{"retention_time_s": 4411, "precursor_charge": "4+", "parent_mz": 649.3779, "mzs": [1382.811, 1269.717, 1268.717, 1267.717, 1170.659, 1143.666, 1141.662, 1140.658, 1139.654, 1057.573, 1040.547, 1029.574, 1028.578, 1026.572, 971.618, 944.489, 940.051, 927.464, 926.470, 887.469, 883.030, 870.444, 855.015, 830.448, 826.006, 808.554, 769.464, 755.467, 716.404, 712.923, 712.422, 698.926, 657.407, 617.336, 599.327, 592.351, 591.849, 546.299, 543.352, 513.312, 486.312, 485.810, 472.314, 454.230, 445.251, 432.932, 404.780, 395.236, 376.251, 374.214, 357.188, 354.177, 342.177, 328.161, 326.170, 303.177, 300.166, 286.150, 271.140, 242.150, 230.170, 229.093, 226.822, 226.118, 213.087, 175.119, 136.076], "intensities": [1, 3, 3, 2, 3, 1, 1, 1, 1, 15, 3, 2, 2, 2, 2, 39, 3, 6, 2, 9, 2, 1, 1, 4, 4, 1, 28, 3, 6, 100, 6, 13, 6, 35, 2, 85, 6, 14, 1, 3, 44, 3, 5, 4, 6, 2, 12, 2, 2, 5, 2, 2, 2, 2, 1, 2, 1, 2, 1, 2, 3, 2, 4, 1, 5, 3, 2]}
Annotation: 712.923 (b7 2+); 592.351 (b5 2+); 486.312 (b3 2+); 944.489 (y11); 617.336 (y7); 769.464 (b8 2+); 1057.573 (y12); 546.299 (y6); 404.780 (b2 2+); 887.469 (y10); 445.251 (y5); 716.404 (y8); 927.464 (y11-NH3); 213.087 (int(PD)); 374.214 (y4); 830.448 (y9); 454.230 (int(PDLQ)); 826.006 (b9 2+); 175.119 (y1); 1170.659 (y13); 940.051 (b12 2+); 1040.547 (y12-NH3); 229.093 (int(GGN)); 328.161 (int(GGNV)); 242.150 (int(LQ)); 303.177 (y3); 376.251 (b1); 971.618 (b3); 599.327 (y7-H2O); 342.177 (int(IGGN)); 136.076 (immonium Y); 286.150 (y3-NH3); 357.188 (y4-NH3); 883.030 (b11 2+); 300.166 (y7-H2O 2+); 271.140 (int(GNV)); 326.170 (int(PDL)); 870.444 (y10-NH3); 808.554 (b2)
Possible peptides:
1. [TMTpro]-AK[TMTpro]YPDLQIIGGNVATAAGAR 99%
Modifications: a TMTpro tag on the N-terminus and a TMTpro tag on K2
Error: -0.5 ppm
Explained intensity: 85%
Cleavages seen: 16 of 19
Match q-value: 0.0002
Neutral mass: 2593.482 Da
Residues the ladder does not order: P4-D5, L6-Q7, G18-A19

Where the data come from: Cleaved with trypsin. The measurements were made on Orbitrap Fusion Lumos.